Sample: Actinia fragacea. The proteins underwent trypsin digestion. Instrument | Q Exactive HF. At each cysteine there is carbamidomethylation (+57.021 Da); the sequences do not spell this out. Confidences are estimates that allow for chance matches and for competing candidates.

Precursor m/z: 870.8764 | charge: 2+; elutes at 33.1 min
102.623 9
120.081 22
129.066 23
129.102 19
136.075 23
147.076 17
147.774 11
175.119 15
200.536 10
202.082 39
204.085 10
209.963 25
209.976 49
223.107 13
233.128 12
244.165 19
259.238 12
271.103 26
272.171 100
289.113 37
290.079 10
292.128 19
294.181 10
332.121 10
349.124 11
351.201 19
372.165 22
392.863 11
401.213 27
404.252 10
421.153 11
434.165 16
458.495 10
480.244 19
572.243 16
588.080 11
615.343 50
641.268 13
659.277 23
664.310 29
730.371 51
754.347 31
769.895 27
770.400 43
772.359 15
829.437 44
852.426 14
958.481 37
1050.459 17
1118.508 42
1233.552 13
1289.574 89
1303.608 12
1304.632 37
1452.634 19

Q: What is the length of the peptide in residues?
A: Peptide length = 15 residues.

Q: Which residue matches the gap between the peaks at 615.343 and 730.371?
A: The observed gap, 115.028, agrees with the residue mass of aspartate (D), 115.027.

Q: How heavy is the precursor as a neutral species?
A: A neutral mass of 1739.738 Da follows from (m/z − 1.00728) × 2.

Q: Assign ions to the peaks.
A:
| m/z | ion |
|---|---|
| 175.119 | y1 +R |
| 272.171 | y2 +P |
| 401.213 | y3 +E |
| 615.343 | y5 +TI |
| 730.371 | y6 +D |
| 829.437 | y7 +V |
| 958.481 | y8 +E |
| 1118.508 | y9 +C |
| 1289.574 | y11 +GN |
| 1452.634 | y12 +Y |
| 202.082 | b2 +SN |
| 289.113 | b3 +S |
| 271.103 | b3-H2O |
| 434.165 | b4-H2O |
| 290.079 | int(CE) |
| 136.075 | imm(Y) |

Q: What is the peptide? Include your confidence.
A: SNSYGNCEVDTIEPR - 0.99